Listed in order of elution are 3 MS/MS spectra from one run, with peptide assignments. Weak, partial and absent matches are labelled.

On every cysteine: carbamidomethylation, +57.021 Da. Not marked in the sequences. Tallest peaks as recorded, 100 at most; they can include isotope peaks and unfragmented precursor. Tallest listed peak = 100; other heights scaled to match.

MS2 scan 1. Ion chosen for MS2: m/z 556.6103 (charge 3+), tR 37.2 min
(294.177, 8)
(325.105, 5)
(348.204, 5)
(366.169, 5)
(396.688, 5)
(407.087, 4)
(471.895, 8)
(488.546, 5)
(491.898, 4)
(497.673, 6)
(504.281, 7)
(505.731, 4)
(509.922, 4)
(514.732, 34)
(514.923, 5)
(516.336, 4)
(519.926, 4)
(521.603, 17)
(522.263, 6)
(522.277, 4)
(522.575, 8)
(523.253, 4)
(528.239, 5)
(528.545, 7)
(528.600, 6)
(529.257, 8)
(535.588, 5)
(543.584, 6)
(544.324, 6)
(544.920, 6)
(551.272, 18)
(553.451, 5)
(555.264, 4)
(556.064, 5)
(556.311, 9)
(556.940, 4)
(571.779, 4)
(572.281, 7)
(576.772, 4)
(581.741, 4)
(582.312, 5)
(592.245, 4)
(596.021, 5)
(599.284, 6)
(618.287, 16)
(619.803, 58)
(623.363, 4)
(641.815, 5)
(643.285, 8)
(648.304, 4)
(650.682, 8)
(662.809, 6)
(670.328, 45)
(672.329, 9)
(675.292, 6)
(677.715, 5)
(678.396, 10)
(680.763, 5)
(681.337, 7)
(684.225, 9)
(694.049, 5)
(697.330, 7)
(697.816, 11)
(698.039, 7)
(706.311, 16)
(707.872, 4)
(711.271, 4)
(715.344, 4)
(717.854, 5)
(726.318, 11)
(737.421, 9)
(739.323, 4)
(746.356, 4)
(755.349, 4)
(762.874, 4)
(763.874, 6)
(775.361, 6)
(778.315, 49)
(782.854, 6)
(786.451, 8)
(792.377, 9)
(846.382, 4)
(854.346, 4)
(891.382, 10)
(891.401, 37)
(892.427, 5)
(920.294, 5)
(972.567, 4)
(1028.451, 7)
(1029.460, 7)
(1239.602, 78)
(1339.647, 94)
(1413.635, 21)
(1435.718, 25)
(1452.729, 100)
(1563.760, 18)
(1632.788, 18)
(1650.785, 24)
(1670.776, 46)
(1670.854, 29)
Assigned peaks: 348.204 -> int(PLH), 505.731 -> y8-H2O(2+), 514.732 -> y8(2+), 618.287 -> y5, 619.803 -> y10(2+), 670.328 -> y11(2+), 681.337 -> b12-NH3(2+), 717.854 -> y12-H2O(2+), 778.315 -> y6, 891.401 -> y7, 1028.451 -> y8, 1029.460 -> y8 M+1, 1339.647 -> y11, 1435.718 -> y12-NH3, 1452.729 -> y12, 1563.760 -> y13-NH3
Sequence: SQLTPLHLCAQEDR
Assignment confidence: 0.99
Next best: none
PTMs: only the fixed ones | Calculated monoisotopic mass: 1666.8097 Da | Precursor mass error: -0.4 ppm | Share of listed intensity explained: 42% | Neutral mass: 1666.809 Da

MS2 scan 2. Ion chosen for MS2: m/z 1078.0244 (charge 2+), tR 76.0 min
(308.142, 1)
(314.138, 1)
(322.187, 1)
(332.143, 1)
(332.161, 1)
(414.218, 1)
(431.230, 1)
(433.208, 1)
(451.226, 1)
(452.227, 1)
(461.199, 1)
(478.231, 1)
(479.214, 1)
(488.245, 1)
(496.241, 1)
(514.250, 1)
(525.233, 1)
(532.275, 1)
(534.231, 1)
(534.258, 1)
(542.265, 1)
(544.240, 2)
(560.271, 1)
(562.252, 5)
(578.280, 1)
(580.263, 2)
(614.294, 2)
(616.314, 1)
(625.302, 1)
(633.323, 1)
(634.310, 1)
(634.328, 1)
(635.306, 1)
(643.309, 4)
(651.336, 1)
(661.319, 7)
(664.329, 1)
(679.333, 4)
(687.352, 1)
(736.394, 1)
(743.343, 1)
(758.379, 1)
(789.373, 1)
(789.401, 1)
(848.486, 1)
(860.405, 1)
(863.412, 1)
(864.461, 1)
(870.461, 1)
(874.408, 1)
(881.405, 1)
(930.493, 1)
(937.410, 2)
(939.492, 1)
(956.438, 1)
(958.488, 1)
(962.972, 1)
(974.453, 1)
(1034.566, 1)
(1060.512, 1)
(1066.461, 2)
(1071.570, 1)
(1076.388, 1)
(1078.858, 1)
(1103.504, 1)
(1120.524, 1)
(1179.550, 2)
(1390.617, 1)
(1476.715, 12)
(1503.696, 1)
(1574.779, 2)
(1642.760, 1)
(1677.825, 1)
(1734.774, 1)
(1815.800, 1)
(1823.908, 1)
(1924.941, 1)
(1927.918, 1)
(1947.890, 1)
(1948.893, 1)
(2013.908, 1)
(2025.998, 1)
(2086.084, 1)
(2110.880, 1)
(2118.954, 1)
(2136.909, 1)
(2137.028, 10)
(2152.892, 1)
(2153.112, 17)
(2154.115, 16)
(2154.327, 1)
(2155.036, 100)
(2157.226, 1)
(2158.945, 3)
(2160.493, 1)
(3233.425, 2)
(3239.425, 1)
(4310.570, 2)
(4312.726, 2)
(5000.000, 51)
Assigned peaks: 314.138 -> b3-H2O, 322.187 -> y2, 332.143 -> b3, 461.199 -> b4-H2O, 479.214 -> b4, 562.252 -> b5-H2O, 580.263 -> b5, 651.336 -> a6, 661.319 -> b6-H2O, 679.333 -> b6, 758.379 -> b7-H2O, 863.412 -> b8, 958.488 -> b9-H2O, 962.972 -> y16(2+), 1066.461 -> y8, 1071.570 -> b10-H2O, 1179.550 -> y9, 1476.715 -> y12, 1823.908 -> y15, 1924.941 -> y16, 2025.998 -> y17, 2155.036 -> precursor
Sequence: ETTFTVPSLLAEHEYDFR
Assignment confidence: 0.90
Next best: none
PTMs: none | Calculated monoisotopic mass: 2154.0269 Da | Precursor mass error: +3.4 ppm | Share of listed intensity explained: 49% | Neutral mass: 2154.034 Da

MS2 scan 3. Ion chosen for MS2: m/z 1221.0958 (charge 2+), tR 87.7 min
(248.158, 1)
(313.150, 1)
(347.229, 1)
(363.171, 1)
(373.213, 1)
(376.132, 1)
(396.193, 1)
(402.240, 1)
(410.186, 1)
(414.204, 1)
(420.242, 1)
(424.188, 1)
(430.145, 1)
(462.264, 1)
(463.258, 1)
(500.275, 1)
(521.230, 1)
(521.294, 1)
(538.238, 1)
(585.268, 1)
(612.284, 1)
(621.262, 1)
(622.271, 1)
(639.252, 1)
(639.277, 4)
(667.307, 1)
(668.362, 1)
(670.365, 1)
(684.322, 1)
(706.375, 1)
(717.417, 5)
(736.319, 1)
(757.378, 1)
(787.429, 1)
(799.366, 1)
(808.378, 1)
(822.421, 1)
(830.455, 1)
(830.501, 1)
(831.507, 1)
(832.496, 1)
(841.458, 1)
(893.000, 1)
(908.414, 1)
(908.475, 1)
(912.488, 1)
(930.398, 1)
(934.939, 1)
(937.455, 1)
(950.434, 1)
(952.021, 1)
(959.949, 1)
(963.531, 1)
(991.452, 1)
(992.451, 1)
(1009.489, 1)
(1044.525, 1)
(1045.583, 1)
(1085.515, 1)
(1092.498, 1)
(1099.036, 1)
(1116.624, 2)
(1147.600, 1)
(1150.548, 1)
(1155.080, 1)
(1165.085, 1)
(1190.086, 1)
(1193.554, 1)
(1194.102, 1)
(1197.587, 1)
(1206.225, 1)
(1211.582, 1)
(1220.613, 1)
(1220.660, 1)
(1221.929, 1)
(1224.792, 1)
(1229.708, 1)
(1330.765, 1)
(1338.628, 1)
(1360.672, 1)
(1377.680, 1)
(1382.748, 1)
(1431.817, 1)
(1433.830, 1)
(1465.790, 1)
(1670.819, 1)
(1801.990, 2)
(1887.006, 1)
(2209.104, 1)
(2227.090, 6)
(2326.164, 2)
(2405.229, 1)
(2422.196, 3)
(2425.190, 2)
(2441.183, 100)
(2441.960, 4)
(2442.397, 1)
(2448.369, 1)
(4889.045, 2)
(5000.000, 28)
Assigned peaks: 248.158 -> y2, 347.229 -> y3, 462.264 -> y4, 706.375 -> y6, 799.366 -> b7, 908.414 -> b16-NH3(2+), 930.398 -> b8, 950.434 -> y16-H2O(2+), 963.531 -> y8, 1155.080 -> y20-NH3(2+), 2209.104 -> y19-H2O, 2227.090 -> y19, 2326.164 -> y20, 2441.183 -> precursor
Sequence: DVPIVCDMSSNFLTRPFDVTK
Assignment confidence: 0.60
Next best: other - 0.40
Neutral mass: 2440.177 Da

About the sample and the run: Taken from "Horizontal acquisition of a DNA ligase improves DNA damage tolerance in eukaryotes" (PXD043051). Organism: Adineta vaga. The sample: material: whole animal soluble protein extract. The protein sample was treated with trypsin for digestion. Spectrometer: timsTOF Pro.